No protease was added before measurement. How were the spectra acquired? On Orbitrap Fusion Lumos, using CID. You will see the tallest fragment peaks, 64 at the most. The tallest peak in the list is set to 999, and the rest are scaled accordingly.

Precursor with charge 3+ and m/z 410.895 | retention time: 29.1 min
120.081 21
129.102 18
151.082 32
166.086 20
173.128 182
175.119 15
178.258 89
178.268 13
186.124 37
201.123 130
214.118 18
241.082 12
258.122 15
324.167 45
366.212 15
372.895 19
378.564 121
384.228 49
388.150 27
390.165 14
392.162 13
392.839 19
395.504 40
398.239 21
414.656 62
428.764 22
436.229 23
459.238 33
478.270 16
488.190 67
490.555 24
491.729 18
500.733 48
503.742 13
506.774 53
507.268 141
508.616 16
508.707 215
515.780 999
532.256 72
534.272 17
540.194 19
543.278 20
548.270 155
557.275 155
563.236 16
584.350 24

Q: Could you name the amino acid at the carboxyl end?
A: Residue: arginine (R).

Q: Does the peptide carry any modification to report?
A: No, none to report.

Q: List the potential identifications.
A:
* TVIRNPNGGFR | very high, 99%

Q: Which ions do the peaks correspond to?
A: 515.780 = y9++, 173.128 = a2, 507.268 = y9-NH3++, 201.123 = b2, 324.167 = y6++, 459.238 = y8++, 584.350 = b5, 436.229 = y4, 120.081 = imm. F, 175.119 = y1

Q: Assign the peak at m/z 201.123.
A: The signal at m/z 201.123 corresponds to b2, namely the first 2 residues (TV), charge 1+.

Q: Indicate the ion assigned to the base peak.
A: The annotation at m/z 515.780 is y9++, which stands for the last 9 residues (IRNPNGGFR), charge 2+.